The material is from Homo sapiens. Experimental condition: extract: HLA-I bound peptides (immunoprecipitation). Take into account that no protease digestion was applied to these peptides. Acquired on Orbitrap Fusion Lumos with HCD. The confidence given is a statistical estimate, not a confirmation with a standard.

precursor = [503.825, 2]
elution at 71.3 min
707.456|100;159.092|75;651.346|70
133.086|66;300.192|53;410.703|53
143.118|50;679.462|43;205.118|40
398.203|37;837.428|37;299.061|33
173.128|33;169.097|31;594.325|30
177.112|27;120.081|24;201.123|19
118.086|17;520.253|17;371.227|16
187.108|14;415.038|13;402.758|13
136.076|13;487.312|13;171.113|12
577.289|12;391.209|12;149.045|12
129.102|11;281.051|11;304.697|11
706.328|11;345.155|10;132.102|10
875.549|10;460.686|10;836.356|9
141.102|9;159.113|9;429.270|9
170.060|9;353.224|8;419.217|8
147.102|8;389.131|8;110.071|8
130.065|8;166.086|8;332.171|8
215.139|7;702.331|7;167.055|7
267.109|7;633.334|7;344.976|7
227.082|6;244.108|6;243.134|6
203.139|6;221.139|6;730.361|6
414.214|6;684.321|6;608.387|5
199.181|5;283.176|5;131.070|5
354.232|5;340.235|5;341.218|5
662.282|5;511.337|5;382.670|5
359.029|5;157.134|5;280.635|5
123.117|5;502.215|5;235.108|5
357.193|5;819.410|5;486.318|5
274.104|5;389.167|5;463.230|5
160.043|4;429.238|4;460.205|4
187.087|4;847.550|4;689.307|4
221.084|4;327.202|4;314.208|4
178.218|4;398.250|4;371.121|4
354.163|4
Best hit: LQRLPVPAL (confidence 99%)
Modified residues: none; Formula: C47H83N13O11; Backbone bonds with an ion: 6 of 8; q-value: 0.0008; Protein match: Protein DOP1B (DOP1B, Q9Y3R5); Protein positions: 1770-1778; Protein's organism: Homo sapiens; Residues whose order the peaks leave open: L1-R3
Labelled peaks: y1 (132.102), y2 (203.139), y3 (300.192), b5 2+ (304.697), b6 2+ (354.232), b3 (398.250), b7 2+ (402.758), b8-H2O 2+ (429.270), b4 (511.337), b5 (608.387), a6 (679.462), b6 (707.456), a8 (847.550), b8 (875.549)
Likely also present: GLWGPVHEL (2+, m/z 504.27): b2 (171.113), b3 (357.193), y3 (398.203), b4 (414.214), y5 (594.325), y6 (651.346), y7 (837.428)